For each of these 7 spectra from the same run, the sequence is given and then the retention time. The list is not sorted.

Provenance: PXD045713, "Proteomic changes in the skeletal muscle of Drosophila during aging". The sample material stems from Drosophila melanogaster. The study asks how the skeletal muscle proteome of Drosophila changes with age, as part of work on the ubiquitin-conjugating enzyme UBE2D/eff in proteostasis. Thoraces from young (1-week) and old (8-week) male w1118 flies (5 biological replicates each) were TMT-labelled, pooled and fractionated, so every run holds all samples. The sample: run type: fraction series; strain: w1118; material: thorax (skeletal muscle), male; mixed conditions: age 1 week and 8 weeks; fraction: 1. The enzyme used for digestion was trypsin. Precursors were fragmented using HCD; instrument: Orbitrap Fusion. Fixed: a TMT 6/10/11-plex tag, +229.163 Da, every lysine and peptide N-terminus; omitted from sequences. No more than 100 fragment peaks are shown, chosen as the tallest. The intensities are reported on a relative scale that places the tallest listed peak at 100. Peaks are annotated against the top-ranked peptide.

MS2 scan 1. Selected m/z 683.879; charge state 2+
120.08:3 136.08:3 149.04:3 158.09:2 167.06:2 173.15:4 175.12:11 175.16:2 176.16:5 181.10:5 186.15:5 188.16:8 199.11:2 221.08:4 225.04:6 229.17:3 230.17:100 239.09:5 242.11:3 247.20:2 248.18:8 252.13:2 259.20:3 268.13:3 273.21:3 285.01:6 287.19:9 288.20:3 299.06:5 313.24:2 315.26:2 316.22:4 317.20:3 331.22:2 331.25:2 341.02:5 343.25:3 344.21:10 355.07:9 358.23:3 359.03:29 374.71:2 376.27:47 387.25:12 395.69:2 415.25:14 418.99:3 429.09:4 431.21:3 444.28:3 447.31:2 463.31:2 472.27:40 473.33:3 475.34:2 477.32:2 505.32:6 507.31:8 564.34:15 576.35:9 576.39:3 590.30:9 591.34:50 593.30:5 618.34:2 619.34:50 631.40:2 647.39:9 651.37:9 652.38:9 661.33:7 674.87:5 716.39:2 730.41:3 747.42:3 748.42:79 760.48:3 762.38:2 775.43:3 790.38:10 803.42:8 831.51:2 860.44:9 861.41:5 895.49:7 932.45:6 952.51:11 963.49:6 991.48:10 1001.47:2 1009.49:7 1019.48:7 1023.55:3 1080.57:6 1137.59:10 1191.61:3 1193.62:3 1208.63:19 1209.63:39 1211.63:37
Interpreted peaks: 120.08 [F immonium] | 230.17 [whole tag] | 242.11 [int PSG] | 259.20 [a1] | 287.19 [b1] | 316.22 [a2] | 344.21 [b2] | 374.71 [y5++] | 376.27 [y1] | 387.25 [a3] | 415.25 [b3] | 444.28 [a4] | 472.27 [b4] | 507.31 [y2] | 564.34 [y3] | 591.34 [a5] | 619.34 [b5] | 651.37 [y4] | 674.87 [parent-H2O++] | 716.39 [b6] | 730.41 [y5-H2O] | 748.42 [y5] | 775.43 [a7] | 803.42 [b7] | 860.44 [b8] | 895.49 [y6] | 952.51 [y7] | 963.49 [a9] | 991.48 [b9] | 1023.55 [y8] | 1080.57 [y9]
Proposed peptide: GGAGFPSGMK (near certain, 99%)
Another precursor seems to contribute: SGSEAEAASPTALAAEK (3+, m/z 683.37): 505.32 [y2] | 576.35 [y3] | 590.30 [b4] | 647.39 [y4] | 661.33 [b5] | 760.48 [y5] | 790.38 [b6] | 831.51 [y6] | 861.41 [b7] | 932.45 [b8] | 1019.48 [b9]
Elution time: 50.1 minutes

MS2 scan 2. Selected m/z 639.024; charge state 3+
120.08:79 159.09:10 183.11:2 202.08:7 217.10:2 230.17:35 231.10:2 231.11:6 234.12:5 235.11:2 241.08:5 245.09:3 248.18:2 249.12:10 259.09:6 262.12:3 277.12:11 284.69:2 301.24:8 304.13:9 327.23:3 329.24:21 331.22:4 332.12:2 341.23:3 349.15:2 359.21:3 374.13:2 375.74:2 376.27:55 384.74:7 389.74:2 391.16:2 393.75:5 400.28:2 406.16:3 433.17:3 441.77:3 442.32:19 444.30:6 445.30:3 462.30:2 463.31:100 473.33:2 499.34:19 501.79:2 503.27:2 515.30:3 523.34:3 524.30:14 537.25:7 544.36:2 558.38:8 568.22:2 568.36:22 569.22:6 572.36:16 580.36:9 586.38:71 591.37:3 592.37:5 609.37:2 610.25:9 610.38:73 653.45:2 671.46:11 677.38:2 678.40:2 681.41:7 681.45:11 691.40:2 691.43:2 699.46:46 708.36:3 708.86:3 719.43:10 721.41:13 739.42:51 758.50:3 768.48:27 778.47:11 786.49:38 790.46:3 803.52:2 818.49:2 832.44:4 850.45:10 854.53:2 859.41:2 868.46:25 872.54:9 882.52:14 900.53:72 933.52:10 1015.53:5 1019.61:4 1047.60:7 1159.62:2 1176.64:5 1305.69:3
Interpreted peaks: 120.08 [F immonium] | 202.08 [int SN] | 217.10 [int FS-H2O] | 230.17 [whole tag] | 231.10 [int EE-CO] | 234.12 [int NF-CO] | 235.11 [int FS] | 241.08 [int EE-H2O] | 249.12 [int FE-CO] | 259.09 [int EE] | 262.12 [int NF] | 277.12 [int FE] | 301.24 [a1] | 329.24 [b1] | 349.15 [int SNF] | 376.27 [y1] | 391.16 [int NFE] | 406.16 [int FEE] | 442.32 [b2] | 445.30 [y2-H2O] | 463.31 [y2] | 499.34 [b3] | 558.38 [a4] | 568.36 [b4-H2O] | 586.38 [b4] | 592.37 [y3-H2O] | 610.38 [y3] | 671.46 [a5] | 681.45 [b5-H2O] | 699.46 [b5] | 708.86 [y10++] | 721.41 [y4-H2O] | 739.42 [y4] | 758.50 [a6] | 768.48 [b6-H2O] | 786.49 [b6] | 850.45 [y5-H2O] | 868.46 [y5] | 872.54 [a7] | 882.52 [b7-H2O] | 900.53 [b7] | 1015.53 [y6] | 1019.61 [a8] | 1047.60 [b8] | 1159.62 [b9-NH3] | 1176.64 [b9] | 1305.69 [b10]
Proposed peptide: VIGSLSNFEEFSK (near certain, 99%)
Elution time: 107.8 minutes

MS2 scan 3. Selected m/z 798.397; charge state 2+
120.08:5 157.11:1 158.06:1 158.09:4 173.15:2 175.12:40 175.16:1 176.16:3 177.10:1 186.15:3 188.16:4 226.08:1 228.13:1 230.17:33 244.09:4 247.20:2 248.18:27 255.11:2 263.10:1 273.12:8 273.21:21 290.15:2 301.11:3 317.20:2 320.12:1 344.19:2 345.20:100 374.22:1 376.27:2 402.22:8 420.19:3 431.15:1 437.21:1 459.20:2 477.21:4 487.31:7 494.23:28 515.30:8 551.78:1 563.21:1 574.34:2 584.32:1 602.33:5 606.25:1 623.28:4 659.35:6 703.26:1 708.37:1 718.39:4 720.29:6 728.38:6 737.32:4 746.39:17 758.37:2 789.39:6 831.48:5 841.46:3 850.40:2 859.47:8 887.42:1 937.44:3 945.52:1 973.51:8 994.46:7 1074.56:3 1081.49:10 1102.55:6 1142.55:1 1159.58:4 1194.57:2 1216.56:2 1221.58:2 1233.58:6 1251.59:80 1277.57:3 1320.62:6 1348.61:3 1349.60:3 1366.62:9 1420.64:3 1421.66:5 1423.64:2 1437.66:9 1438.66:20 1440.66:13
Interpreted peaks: 120.08 [F immonium] | 157.11 [y1-H2O] | 158.09 [y1-NH3] | 175.12 [y1] | 226.08 [int NE-H2O] | 228.13 [int IN] | 230.17 [whole tag] | 244.09 [int NE] | 263.10 [int FD] | 273.12 [y2-NH3] | 290.15 [y2] | 301.11 [int NEG] | 317.20 [a1] | 320.12 [int GFD] | 345.20 [b1] | 374.22 [a2] | 402.22 [b2] | 420.19 [y3-NH3] | 437.21 [y3] | 477.21 [y4-NH3] | 487.31 [a3] | 494.23 [y4] | 515.30 [b3] | 574.34 [a4] | 584.32 [b4-H2O] | 602.33 [b4] | 606.25 [y5-NH3] | 623.28 [y5] | 659.35 [b5] | 718.39 [a6] | 720.29 [y6-NH3] | 728.38 [b6-H2O] | 737.32 [y6] | 746.39 [b6] | 789.39 [parent-H2O++] | 831.48 [a7] | 841.46 [b7-H2O] | 850.40 [y7] | 859.47 [b7] | 937.44 [y8] | 945.52 [a8] | 973.51 [b8] | 994.46 [y9] | 1074.56 [a9] | 1081.49 [y10] | 1102.55 [b9] | 1142.55 [b10-NH3] | 1159.58 [b10] | 1194.57 [y11] | 1233.58 [y12-H2O] | 1251.59 [y12]
Proposed peptide: DGISGSINEGFDR (near certain, 99%)
Elution time: 48.0 minutes

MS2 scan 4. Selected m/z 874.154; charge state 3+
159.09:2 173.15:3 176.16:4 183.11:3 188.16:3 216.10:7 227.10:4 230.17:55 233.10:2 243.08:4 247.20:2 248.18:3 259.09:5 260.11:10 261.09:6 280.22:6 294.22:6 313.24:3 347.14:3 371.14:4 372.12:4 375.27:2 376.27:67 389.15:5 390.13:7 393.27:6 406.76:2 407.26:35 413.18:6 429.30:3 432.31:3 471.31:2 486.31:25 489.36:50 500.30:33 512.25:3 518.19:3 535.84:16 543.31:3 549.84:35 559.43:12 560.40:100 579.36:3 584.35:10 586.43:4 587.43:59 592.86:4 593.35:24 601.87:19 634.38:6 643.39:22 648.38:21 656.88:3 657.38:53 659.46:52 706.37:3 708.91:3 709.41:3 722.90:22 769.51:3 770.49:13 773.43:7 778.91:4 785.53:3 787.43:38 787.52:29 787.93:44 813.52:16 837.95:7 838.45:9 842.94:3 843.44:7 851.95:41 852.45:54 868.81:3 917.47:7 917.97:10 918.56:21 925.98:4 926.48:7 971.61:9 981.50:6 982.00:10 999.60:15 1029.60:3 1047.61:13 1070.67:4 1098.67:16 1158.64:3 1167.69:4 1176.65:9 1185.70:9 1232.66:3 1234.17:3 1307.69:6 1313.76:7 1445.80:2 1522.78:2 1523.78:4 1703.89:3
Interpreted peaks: 159.09 [W immonium] | 216.10 [int SQ] | 227.10 [int PE] | 230.17 [whole tag] | 233.10 [int ME-CO] | 243.08 [int ME-H2O] | 259.09 [int EE] | 260.11 [int QM] | 261.09 [int ME] | 294.22 [b1++] | 347.14 [int SQM] | 371.14 [int QME-H2O] | 372.12 [int MEE-H2O] | 376.27 [y1] | 389.15 [int QME] | 390.13 [int MEE] | 407.26 [b3++] | 413.18 [int PEW] | 489.36 [y2] | 500.30 [b4++] | 512.25 [int PEWV] | 518.19 [int QMEE] | 549.84 [b5++] | 559.43 [a1] | 560.40 [y3] | 584.35 [b6-H2O++] | 587.43 [b1] | 593.35 [b6++] | 648.38 [b7-H2O++] | 657.38 [b7++] | 659.46 [y4] | 722.90 [b8++] | 770.49 [y5-NH3] | 778.91 [b9-NH3++] | 785.53 [a3] | 787.43 [b9++] | 787.52 [y5] | 787.93 [b9++ iso1] | 813.52 [b3] | 842.94 [b10-H2O++] | 843.44 [b10-NH3++] | 851.95 [b10++] | 852.45 [b10++ iso1] | 917.47 [b11++] | 917.97 [b11++ iso1] | 918.56 [y6] | 971.61 [a4] | 981.50 [b12++] | 982.00 [b12++ iso1] | 999.60 [b4] | 1029.60 [y7-H2O] | 1047.61 [y7] | 1070.67 [a5] | 1098.67 [b5] | 1158.64 [y8-H2O] | 1167.69 [b6-H2O] | 1176.65 [y8] | 1185.70 [b6] | 1307.69 [y9] | 1313.76 [b7] | 1522.78 [y11] | 1523.78 [y11 iso1]
Proposed peptide: KPEWVSQMEEMQVALK (near certain, 99%)
Elution time: 110.4 minutes

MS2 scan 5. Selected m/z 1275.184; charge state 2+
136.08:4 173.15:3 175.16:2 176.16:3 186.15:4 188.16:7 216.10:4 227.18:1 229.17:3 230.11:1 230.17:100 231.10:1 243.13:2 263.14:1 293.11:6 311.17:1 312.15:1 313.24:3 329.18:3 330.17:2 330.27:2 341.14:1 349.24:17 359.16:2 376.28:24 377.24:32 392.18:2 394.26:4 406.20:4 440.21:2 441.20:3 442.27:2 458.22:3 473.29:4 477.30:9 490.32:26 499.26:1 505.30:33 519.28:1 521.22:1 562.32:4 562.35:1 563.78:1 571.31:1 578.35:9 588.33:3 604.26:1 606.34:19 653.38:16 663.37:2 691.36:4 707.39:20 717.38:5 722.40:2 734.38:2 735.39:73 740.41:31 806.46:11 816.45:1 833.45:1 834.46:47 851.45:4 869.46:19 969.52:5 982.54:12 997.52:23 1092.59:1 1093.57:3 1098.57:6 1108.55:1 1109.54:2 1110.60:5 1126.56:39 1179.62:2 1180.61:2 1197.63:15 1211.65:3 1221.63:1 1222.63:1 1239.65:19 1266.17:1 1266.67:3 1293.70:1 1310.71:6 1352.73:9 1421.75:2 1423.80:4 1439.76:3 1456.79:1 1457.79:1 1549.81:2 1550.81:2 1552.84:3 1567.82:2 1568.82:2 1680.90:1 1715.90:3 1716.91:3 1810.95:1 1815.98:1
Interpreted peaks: 136.08 [Y immonium] | 216.10 [int SQ] | 227.18 [int LL] | 230.11 [int QT] | 230.17 [whole tag] | 231.10 [int TE] | 243.13 [int EL] | 263.14 [int VY] | 293.11 [int YE] | 311.17 [int LSQ-H2O] | 312.15 [int TEV-H2O] | 329.18 [int LSQ] | 330.17 [int TEV] | 341.14 [int QTE-H2O] | 349.24 [a1] | 359.16 [int QTE] | 376.28 [y1] | 377.24 [b1] | 392.18 [int EVY] | 406.20 [int YEL] | 442.27 [int LLSQ] | 458.22 [int QTEV] | 473.29 [y2-NH3] | 477.30 [a2] | 490.32 [y2] | 505.30 [b2] | 519.28 [int YELL] | 521.22 [int EVYE] | 578.35 [a3] | 588.33 [b3-H2O] | 606.34 [b3] | 653.38 [y3] | 707.39 [a4] | 717.38 [b4-H2O] | 722.40 [y4-H2O] | 735.39 [b4] | 740.41 [y4] | 806.46 [a5] | 816.45 [b5-H2O] | 834.46 [b5] | 851.45 [y5-H2O] | 869.46 [y5] | 969.52 [a6] | 982.54 [y6] | 997.52 [b6] | 1092.59 [y7-H2O] | 1093.57 [y7-NH3] | 1098.57 [a7] | 1108.55 [b7-H2O] | 1109.54 [b7-NH3] | 1110.60 [y7] | 1126.56 [b7] | 1179.62 [y8-H2O] | 1180.61 [y8-NH3] | 1197.63 [y8] | 1211.65 [a8] | 1221.63 [b8-H2O] | 1222.63 [b8-NH3] | 1239.65 [b8] | 1266.17 [parent-H2O++] | 1266.67 [parent-NH3++] | 1293.70 [y9-NH3] | 1310.71 [y9] | 1352.73 [b9] | 1421.75 [b10-H2O] | 1423.80 [y10] | 1439.76 [b10] | 1549.81 [b11-H2O] | 1550.81 [b11-H2O iso1] | 1552.84 [y11] | 1567.82 [b11] | 1568.82 [b11 iso1] | 1680.90 [b12] | 1715.90 [y12] | 1716.91 [y12 iso1]
Proposed peptide: FQTEVYELLSQIESYNK (near certain, 99%)
Elution time: 144.7 minutes

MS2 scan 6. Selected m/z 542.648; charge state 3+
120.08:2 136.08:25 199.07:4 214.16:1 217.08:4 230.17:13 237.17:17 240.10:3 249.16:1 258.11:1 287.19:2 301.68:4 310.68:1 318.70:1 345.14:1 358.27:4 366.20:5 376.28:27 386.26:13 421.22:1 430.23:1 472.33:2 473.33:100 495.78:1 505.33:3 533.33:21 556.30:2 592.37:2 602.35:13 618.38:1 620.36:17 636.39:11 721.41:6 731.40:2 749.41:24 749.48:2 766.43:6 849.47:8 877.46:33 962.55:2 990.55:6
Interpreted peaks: 120.08 [F immonium] | 136.08 [Y immonium] | 199.07 [int SE-H2O] | 217.08 [int SE] | 230.17 [whole tag] | 237.17 [y2++] | 240.10 [int EQ-H2O] | 258.11 [int EQ] | 287.19 [b1] | 318.70 [y3++] | 345.14 [int SEQ] | 358.27 [a2] | 376.28 [y1] | 386.26 [b2] | 473.33 [y2] | 505.33 [a3] | 533.33 [b3] | 592.37 [a4] | 602.35 [b4-H2O] | 618.38 [y3-H2O] | 620.36 [b4] | 636.39 [y3] | 721.41 [a5] | 731.40 [b5-H2O] | 749.41 [b5] | 749.48 [y4] | 849.47 [a6] | 877.46 [b6] | 962.55 [a7] | 990.55 [b7]
Proposed peptide: GVFSEQLYPK (near certain, 99%)
Elution time: 76.5 minutes

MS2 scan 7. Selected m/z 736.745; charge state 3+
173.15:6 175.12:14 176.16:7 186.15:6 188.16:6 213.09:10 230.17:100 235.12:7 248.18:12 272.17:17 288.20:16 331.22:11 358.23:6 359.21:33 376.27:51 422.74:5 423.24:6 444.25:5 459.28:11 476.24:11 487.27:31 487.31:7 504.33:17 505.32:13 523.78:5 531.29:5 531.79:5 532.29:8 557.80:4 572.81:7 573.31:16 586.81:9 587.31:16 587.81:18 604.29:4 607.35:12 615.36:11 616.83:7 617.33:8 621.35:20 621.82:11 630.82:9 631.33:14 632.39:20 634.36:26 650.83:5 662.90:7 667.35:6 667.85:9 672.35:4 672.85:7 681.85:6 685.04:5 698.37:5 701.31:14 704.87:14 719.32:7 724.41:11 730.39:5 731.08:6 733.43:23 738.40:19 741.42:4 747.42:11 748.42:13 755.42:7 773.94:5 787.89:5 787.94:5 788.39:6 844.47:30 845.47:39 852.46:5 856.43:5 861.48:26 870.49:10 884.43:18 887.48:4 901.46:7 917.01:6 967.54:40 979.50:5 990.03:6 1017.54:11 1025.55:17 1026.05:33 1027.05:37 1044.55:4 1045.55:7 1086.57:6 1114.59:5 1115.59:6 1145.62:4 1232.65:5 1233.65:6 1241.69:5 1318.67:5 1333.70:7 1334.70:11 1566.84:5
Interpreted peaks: 230.17 [whole tag] | 331.22 [a1] | 359.21 [b1] | 376.27 [y1] | 459.28 [a2] | 487.27 [b2] | 487.31 [y2-H2O] | 505.32 [y2] | 617.33 [y3-NH3] | 621.35 [b7++] | 634.36 [y3] | 662.90 [y7++] | 698.37 [b4] | 733.43 [y4] | 738.40 [b9++] | 747.42 [y9-NH3++] | 755.42 [int PNGEK] | 787.94 [b10++] | 852.46 [b11++] | 856.43 [a6] | 861.48 [y11++] | 870.49 [y5] | 884.43 [b6] | 917.01 [y12-NH3++] | 967.54 [y6] | 1241.69 [b7]
Proposed peptide: EQPNGEKPHVEEK (near certain, 99%)
Elution time: 29.2 minutes